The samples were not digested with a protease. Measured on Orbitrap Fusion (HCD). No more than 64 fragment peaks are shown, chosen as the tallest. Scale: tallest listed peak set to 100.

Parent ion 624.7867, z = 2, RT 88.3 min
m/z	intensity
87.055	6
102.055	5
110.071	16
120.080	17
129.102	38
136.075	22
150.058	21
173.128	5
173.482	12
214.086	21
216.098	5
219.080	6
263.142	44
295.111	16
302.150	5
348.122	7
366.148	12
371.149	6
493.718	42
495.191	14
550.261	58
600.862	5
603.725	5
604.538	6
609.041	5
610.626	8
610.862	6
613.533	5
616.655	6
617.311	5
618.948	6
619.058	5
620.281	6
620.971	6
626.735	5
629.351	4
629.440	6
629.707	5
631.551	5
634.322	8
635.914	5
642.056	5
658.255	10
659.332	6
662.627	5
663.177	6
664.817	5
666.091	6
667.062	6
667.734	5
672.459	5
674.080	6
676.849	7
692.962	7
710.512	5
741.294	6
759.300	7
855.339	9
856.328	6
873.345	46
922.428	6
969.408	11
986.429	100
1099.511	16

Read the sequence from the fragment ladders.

A precursor at m/z 624.7867 with charge 2+ means a neutral mass of 1247.559 Da.

b ladder, starting at 1.007 for a proton, read from the N-terminus:
b2 295.111: +294.104 = a gap that may be F + M(+15.99), or M + Y (this step gives no order)
b3 366.148: +71.037 = A
b4 495.191: +129.043 = E
b5 658.255: +163.064 = Y
b6 759.300: +101.045 = T
b7 873.345: +114.045 = N
b8 986.429: +113.084 = L/I
b9 1099.511: +113.082 = L/I
Final b -> MH+ less water: 131.04 = M

From these steps alone: [294.104 Da]AEYTNLLM. L stands for leucine or isoleucine, which have the same mass.

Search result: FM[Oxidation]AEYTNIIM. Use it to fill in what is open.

The gap of 294.104 is FM[Oxidation], calculated 294.104.
Whole peptide: calculated 1247.557 Da, measured 1247.559.

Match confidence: 99%
Annotated peaks: 87.055: Imm-N, 102.055: Imm-E, 120.080: Imm-F, 136.075: Imm-Y, 150.058: y1, 216.098: int(TN), 219.080: int(M[Oxidation]A), 263.142: y2, 295.111: b2, 302.150: b3-CH4SO, 348.122: int(M[Oxidation]AE), 366.148: b3, 495.191: b4, 658.255: b5, 741.294: b6-H2O, 759.300: b6, 855.339: b7-H2O, 873.345: b7, 922.428: b8-CH4SO, 969.408: b8-NH3, 986.429: b8, 1099.511: b9